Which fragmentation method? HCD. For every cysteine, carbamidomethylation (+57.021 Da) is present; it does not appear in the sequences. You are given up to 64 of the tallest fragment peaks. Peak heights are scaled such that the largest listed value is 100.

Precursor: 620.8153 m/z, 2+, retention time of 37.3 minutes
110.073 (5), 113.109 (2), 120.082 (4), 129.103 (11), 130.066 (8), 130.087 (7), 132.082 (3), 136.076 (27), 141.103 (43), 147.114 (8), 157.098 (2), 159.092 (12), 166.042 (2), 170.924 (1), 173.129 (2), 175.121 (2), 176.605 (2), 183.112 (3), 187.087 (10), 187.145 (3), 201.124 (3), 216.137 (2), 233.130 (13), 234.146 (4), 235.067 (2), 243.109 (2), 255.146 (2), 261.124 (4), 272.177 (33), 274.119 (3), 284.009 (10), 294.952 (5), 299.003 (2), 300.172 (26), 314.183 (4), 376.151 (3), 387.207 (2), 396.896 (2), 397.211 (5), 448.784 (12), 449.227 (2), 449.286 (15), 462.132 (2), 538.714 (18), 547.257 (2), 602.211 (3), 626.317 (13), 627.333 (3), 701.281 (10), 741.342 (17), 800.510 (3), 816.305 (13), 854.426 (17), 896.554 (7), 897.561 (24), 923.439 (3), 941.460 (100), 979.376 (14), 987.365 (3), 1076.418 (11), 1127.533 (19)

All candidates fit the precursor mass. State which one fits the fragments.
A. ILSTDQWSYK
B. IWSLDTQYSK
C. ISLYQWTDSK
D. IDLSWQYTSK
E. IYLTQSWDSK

B
Ion matches (b and y): 3 for A, 10 for B, 4 for C, 4 for D and 3 for E.

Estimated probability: 99%
Identified fragments: y1-H2O = 129.103, y1-NH3 = 130.087, immonium Y = 136.076, y1 = 147.114, immonium W = 159.092, SL-CO internal = 173.129, SL-H2O internal = 183.112, SL internal = 201.124, y2-H2O = 216.137, y2 = 234.146, a2 = 272.177, WS internal = 274.119, b2 = 300.172, b3 = 387.207, y3 = 397.211, y5 = 626.317, y6 = 741.342, y7 = 854.426, y8-H2O = 923.439, y8 = 941.460, y9 = 1127.533